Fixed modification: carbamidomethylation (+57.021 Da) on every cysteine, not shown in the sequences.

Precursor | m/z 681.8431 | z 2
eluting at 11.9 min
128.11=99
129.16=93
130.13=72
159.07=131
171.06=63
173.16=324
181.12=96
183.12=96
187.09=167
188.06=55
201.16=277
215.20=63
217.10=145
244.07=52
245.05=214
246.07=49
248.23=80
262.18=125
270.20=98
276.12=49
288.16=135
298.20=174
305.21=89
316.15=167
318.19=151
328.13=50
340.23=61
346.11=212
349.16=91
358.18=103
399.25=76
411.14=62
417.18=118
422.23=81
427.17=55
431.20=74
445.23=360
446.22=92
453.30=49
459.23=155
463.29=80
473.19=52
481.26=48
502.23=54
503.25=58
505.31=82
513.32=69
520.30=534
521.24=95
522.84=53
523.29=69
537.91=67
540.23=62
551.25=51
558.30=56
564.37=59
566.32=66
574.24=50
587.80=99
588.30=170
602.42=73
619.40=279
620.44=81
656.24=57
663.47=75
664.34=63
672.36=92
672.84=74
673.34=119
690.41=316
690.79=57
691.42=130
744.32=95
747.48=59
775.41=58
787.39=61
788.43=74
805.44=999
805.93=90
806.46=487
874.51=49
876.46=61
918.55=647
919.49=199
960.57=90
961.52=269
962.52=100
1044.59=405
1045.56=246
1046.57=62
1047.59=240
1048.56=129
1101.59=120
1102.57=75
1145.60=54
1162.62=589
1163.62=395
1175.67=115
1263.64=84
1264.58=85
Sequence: VTDEIDAVGNTTK
Assignment confidence: 99%
Modifications: none | Molecular formula: C56H95N15O24 | Calculated monoisotopic mass: 1361.6674 Da | Precursor error: +3.1 ppm | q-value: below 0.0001 | Source protein: K(+)-insensitive pyrophosphate-energized proton pump (hppA, A9A1E8) | Protein's organism: Nitrosopumilus maritimus | Neutral mass: 1361.672 Da
Fragment ions: 173.16 = a2+, 183.12 = b2-H2O+, 201.16 = b2+, 248.23 = y2+, 288.16 = a3+, 298.20 = b3-H2O+, 316.15 = b3+, 349.16 = y3+, 417.18 = a4+, 427.17 = b4-H2O+, 445.23 = b4+, 463.29 = y4+, 502.23 = y5-H2O+, 503.25 = y5-NH3+, 520.30 = y5+, 521.24 = y5+ isotope, 540.23 = b5-H2O+, 558.30 = b5+, 602.42 = y6-NH3+, 619.40 = y6+, 620.44 = y6+ isotope, 672.36 = y7-H2O+, 672.84 = parent-H2O++, 690.41 = y7+, 744.32 = b7+, 787.39 = y8-H2O+, 788.43 = y8-NH3+, 805.44 = y8+, 918.55 = y9+, 919.49 = y9+ isotope, 1047.59 = y10+, 1048.56 = y10+ isotope, 1145.60 = y11-NH3+, 1162.62 = y11+, 1163.62 = y11+ isotope, 1263.64 = y12+

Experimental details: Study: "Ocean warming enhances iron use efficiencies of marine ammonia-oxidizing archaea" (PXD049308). Origin (species): Nitrosopumilus maritimus SCM1. The study asks how growth temperature and iron availability interact to shape iron requirements and iron use efficiency in the marine ammonia-oxidizing archaeon Nitrosopumilus maritimus SCM1. Cultures were grown at 23, 27 and 32 °C under low-iron (250 nM) and high-iron (1.25 µM) conditions, and whole-cell proteomes were compared. Sample conditions: strain: SCM1; material: whole cells; medium: trace metal clean medium with 1 mM ammonia. Proteolytic enzyme: trypsin. MS instrument: Orbitrap Fusion. Low-resolution MS/MS; allow 0.5 m/z on fragment masses.